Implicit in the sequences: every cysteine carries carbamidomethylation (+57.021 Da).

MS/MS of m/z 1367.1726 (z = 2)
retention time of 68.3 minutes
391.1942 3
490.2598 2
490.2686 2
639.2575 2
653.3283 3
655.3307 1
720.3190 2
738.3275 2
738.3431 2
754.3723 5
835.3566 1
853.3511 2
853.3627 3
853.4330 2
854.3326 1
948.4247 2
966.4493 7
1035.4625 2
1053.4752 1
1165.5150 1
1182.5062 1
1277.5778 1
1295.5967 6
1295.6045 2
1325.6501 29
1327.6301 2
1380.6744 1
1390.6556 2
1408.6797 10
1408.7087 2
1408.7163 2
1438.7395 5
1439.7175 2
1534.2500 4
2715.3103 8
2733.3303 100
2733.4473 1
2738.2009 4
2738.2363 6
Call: SSTTDFVDISEIIPNNFVTYVTDR
Estimated confidence: near certain
PTMs: none | Calculated monoisotopic mass: 2732.3181 Da | Mass error: +4.6 ppm | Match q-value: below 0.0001 | From protein: RHS repeat protein (D1632_15390, A0A3M7L862) | Location: 720-743 | Protein's organism: Chryseobacterium nematophagum | Measured neutral mass: 2732.331 Da | Order not fixed by the main ion series: S1-F6, P14-F17, T22-R24
Peak annotations: y3 391.19 | y4 490.26 | b6 639.26 | y5 653.33 | b7-H2O 720.32 | b7 738.33 | y6 754.37 | b8-H2O 835.36 | b8 853.36 | y7 853.43 | b9-H2O 948.42 | b9 966.45 | b10-H2O 1035.46 | b10 1053.48 | b11 1182.51 | b12-H2O 1277.58 | b12 1295.60 | y11 1325.65 | b13-H2O 1390.66 | b13 1408.68 | y12 1438.74 | p 2733.33

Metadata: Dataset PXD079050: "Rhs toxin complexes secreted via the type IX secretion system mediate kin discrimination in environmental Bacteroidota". The sample is from Chryseobacterium nematophagum. Conditions of this sample: material: culture supernatant (secreted proteins); genotype: wild type; time: overnight culture; extract: TCA precipitation. Digested with trypsin. The measurements were made on timsTOF HT.